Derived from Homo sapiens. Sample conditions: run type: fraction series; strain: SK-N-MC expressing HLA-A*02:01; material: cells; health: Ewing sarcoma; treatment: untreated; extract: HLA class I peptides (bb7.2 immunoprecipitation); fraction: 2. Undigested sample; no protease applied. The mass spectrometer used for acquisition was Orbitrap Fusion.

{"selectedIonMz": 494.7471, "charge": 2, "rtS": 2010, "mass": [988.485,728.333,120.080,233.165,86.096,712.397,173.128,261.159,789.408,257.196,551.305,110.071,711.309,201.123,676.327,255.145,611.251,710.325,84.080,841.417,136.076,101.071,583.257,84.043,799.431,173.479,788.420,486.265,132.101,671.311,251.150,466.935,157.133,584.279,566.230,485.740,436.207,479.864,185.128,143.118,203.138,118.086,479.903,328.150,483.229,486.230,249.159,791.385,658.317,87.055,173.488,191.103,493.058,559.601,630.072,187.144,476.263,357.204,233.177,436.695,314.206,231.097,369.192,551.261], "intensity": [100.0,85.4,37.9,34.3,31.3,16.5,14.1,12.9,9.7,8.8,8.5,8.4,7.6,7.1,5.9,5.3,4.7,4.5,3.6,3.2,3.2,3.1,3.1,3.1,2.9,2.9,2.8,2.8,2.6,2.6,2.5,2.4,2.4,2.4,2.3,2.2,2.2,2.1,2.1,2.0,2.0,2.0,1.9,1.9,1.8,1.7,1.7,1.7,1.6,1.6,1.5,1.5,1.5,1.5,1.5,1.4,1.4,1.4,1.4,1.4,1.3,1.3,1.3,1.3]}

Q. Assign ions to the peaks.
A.
- p, 988.49
- y7, 728.33
- immonium F, 120.08
- a2, 233.17
- immonium L/I, 86.10
- b2, 261.16
- immonium H, 110.07
- y7-17, 711.31
- y2, 255.15
- y7-18, 710.33
- y8, 841.42
- y6, 671.31
- y5, 584.28
- p-18^2, 485.74
- b8^2, 436.21
- y1, 118.09
- y4, 483.23
- p-17^2, 486.23
- immonium N, 87.06
- y3, 369.19

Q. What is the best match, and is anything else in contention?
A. FIGSTNNHV (high)
Likely co-fragmented peptide: SLLGDKGQTA (2+, m/z 495.27): y2 191.10, b2 201.12, b3 314.21, y7 676.33, y8 789.41, b8 799.43